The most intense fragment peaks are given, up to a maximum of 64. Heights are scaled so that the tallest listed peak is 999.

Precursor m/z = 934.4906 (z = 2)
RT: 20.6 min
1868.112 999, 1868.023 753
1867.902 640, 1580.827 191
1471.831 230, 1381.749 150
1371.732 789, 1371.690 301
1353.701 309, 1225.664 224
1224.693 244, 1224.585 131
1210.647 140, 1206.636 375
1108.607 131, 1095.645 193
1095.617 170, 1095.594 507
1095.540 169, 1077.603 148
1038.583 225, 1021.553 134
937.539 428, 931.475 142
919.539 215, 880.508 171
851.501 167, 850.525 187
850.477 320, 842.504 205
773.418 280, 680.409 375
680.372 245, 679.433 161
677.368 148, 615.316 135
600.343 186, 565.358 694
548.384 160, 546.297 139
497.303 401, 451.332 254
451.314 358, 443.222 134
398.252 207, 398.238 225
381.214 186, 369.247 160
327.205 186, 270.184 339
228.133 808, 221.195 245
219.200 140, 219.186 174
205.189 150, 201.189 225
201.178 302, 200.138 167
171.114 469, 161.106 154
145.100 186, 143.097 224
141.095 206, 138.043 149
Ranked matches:
1) AVVQVFEGTSGIDNK[+304.2054]: 99%
PTMs: an iTRAQ 8-plex tag on K15
Monoisotopic mass: 1866.9994 Da
Explained intensity: 34%
Observed mass: 1866.967 Da
Residues whose order the peaks leave open: A1-V2, F6-E7, G11-D13
Interpreted peaks:
b2	171.114
b3	270.184
b4-NH3	381.214
b4	398.238
y1	451.314
b5	497.303
y2	565.358
b7	773.418
y5	850.477
b9	931.475
y6	937.539
y7-NH3	1021.553
y7	1038.583
y8-H2O	1077.603
y8	1095.594
y9-H2O	1206.636
y10-H2O	1353.701
y10	1371.690
y12-H2O	1580.827

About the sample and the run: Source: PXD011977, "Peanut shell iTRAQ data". The origin of the sample is Arachis hypogaea. The proteins underwent trypsin digestion. Recorded on TripleTOF 5600.